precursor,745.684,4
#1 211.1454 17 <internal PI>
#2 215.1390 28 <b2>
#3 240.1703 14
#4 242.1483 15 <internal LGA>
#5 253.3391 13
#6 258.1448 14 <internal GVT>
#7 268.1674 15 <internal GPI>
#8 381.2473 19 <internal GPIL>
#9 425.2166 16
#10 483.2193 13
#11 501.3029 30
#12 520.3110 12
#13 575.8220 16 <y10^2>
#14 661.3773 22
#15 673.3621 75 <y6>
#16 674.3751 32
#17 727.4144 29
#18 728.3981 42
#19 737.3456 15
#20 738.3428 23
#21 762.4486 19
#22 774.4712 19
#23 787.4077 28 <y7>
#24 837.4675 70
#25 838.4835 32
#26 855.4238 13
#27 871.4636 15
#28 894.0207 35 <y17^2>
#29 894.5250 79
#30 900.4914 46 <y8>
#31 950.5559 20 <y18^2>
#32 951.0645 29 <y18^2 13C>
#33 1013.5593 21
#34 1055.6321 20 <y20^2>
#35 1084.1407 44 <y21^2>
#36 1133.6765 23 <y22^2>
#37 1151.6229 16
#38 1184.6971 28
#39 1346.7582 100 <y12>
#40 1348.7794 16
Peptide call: ITGGQGVTVGPILLGAAKPVHILNPQATTR
Chance of being right: 90%
Molecular formula: C133H227N39O38 | Monoisotopic mass: 2978.7029 Da | Cleavages seen: 11 of 29 | Precursor neutral mass: 2978.707 Da

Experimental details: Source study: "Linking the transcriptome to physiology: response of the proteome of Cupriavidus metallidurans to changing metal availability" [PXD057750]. Sample organism: Cupriavidus metallidurans CH34. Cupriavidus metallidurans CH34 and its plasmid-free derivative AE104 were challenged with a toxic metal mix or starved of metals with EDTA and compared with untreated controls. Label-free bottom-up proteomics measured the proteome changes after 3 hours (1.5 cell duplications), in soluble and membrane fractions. Sample conditions: medium: Tris-buffered mineral salt medium with sodium gluconate. The digest was prepared with trypsin. The instrument in this experiment was Orbitrap Exploris 480; ions were fragmented by HCD.